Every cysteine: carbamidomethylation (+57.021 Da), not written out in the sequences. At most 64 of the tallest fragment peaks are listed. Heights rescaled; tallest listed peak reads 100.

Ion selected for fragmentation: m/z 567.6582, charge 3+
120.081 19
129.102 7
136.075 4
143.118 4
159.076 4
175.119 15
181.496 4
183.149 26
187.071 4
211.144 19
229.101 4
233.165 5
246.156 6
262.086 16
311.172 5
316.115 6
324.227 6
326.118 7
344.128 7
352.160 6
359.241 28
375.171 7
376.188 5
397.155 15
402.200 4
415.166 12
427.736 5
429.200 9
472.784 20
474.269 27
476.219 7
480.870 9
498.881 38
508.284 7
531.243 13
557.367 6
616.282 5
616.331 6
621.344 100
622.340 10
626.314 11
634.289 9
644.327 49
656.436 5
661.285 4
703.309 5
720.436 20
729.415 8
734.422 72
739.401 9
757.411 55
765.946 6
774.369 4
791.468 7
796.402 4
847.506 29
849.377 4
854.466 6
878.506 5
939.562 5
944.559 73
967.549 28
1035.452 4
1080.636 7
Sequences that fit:
1) SKADEILPLLFDIAR 99%
PTMs: none
Molecular formula: C78H129N19O23
Precursor mass error: +1.1 ppm
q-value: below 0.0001
Species: Toxoplasma gondii
Measured neutral mass: 1699.953 Da
Order not shown by the fragments: S1-D4
Fragment annotation:
175.119  y1
246.156  y2
359.241  y3
474.269  y4
311.172  y5^2+
734.422  y6
847.506  y7
944.559  y8
472.784  y8^2+
402.200  b4
531.243  b5
644.327  b6
757.411  b7
854.466  b8
427.736  b8^2+
967.549  b9
1080.636  b10
626.314  b6-H2O
739.401  b7-H2O
616.331  a6
729.415  a7
159.076  internal AD-CO
183.149  internal LP-CO
187.071  internal AD
211.144  internal LP
316.115  internal ADE
324.227  internal ILP
376.188  internal LFD
429.200  internal ADEI
120.081  imm F

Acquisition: Source species: Toxoplasma gondii ME49. The sample: strain: ME49; extract: in-gel tryptic digest. The protein sample was treated with trypsin for digestion. For these measurements the instrument was Orbitrap Eclipse.